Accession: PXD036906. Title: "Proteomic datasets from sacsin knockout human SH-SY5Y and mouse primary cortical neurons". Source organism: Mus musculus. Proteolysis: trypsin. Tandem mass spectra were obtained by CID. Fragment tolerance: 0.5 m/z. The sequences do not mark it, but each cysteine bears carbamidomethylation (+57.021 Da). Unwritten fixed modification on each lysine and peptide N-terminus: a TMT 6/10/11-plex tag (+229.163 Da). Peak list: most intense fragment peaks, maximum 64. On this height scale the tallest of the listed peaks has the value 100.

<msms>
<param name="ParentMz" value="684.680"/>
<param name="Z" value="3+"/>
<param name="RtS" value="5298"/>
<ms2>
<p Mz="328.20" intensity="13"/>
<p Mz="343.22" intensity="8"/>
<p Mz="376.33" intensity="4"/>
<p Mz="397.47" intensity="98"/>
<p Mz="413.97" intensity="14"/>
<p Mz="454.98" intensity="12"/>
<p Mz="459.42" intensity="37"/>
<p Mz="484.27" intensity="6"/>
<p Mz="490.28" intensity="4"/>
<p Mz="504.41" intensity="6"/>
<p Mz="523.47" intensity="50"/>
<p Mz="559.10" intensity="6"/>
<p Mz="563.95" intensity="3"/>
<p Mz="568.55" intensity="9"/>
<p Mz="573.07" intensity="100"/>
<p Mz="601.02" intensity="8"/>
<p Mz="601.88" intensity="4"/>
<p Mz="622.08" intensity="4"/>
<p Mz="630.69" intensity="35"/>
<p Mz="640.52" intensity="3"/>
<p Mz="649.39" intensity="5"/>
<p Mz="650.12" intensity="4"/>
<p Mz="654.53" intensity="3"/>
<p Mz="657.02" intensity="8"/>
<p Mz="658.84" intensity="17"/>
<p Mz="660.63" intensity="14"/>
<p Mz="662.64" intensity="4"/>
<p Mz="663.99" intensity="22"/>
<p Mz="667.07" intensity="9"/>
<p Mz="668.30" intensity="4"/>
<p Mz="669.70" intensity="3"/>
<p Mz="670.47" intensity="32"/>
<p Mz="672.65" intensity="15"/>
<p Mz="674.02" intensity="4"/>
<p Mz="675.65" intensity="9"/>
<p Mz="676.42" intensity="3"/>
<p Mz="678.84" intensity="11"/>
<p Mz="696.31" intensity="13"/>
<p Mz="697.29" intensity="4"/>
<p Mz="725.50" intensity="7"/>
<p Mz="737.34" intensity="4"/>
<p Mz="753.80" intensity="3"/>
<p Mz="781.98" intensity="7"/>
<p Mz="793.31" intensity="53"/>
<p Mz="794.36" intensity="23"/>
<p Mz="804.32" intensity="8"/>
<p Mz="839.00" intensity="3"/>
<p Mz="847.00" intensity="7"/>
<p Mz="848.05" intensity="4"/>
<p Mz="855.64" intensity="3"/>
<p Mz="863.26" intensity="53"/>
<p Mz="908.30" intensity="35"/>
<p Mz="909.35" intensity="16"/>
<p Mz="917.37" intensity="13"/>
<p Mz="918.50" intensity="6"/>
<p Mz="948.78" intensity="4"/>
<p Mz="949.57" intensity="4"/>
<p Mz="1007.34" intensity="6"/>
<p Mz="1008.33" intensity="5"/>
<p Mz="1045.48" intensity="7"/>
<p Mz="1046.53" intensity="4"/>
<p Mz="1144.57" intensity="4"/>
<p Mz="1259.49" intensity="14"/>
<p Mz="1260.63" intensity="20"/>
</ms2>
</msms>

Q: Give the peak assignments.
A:
328.20  y(3)
484.27  y(4)
696.31  y(6)
793.31  y(7)
397.47  y(7) 2+
908.30  y(8)
454.98  y(8) 2+
1007.34  y(9)
504.41  y(9) 2+
568.55  y(10) 2+
804.32  b(5)
917.37  b(6)
459.42  b(6) 2+
1045.48  b(7)
523.47  b(7) 2+
1144.57  b(8)
573.07  b(8) 2+
1259.49  b(9)
630.69  b(9) 2+
863.26  b(13) 2+
697.29  y(6) isotope
794.36  y(7) isotope
909.35  y(8) isotope
918.50  b(6) isotope
1046.53  b(7) isotope

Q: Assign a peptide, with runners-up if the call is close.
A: VVTDCIQVDPPDRPPD - very strong

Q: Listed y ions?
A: y3, y4, y6, y7, y8, y9 and y10.

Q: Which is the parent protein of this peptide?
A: Mucolipin-1 (Mcoln1, Q99J21), residues 188 to 203.

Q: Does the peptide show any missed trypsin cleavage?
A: Count: 0.